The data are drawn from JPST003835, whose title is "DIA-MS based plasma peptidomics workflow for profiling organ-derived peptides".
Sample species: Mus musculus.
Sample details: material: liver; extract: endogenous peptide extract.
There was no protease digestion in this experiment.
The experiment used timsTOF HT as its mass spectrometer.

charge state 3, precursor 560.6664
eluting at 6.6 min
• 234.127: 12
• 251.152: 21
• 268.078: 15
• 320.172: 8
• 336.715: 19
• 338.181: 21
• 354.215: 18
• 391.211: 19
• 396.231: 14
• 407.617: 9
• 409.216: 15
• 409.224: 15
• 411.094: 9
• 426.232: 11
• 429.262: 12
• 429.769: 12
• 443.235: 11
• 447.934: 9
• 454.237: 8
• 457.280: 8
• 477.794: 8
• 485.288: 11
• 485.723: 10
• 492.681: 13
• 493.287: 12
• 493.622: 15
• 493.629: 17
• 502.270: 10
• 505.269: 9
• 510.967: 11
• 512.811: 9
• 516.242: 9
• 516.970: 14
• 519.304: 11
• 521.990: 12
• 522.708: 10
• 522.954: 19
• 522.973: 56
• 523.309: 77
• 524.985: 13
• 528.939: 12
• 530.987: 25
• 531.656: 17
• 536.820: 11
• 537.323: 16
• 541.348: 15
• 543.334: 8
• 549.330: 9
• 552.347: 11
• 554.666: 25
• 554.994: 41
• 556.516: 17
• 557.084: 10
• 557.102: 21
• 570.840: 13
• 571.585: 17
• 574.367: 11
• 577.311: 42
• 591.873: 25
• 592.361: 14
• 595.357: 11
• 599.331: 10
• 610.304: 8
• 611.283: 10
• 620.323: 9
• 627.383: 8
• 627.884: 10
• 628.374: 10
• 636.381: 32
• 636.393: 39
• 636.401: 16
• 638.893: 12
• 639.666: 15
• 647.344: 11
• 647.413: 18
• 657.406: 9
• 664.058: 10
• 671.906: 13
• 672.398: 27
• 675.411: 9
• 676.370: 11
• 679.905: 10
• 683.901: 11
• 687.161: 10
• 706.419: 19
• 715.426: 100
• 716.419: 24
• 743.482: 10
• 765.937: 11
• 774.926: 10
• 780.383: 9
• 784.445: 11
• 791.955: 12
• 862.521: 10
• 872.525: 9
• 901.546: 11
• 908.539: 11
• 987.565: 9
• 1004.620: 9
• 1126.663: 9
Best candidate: LHSAPAVQTKSKKTLA
Chance of being right: 0.90
PTMs: none
Formula: C74H130N22O22
Monoisotopic mass: 1678.9730 Da
Precursor mass error: +2.6 ppm
Share of listed intensity explained: 38%
Backbone bonds with an ion: 7 of 15
Protein match: Trifunctional enzyme subunit beta, mitochondrial (Hadhb, Q99JY0)
Position in protein: 33-48
Order not shown by the fragments: P5-A6, Q8-K10, S11-A16
Peak assignments:
- 647.413: y6
- 1004.620: y9
- 552.347: y10 2+
- 636.393: y12 2+
- 671.906: y13 2+
- 715.426: y14 2+
- 522.973: y15 3+
- 251.152: b2
- 338.181: b3
- 409.216: b4
- 577.311: b6
- 676.370: b7
- 429.769: y8-H2O 2+
- 543.334: y10-H2O 2+
- 627.383: y12-H2O 2+
- 627.884: y12-NH3 2+
- 706.419: y14-H2O 2+
- 320.172: b3-H2O
- 391.211: b4-H2O
- 679.905: b13-H2O 2+
- 554.666: p-H2O 3+
- 554.994: p-NH3 3+
- 457.280: int VQTK
- 523.309: y15 3+ isotope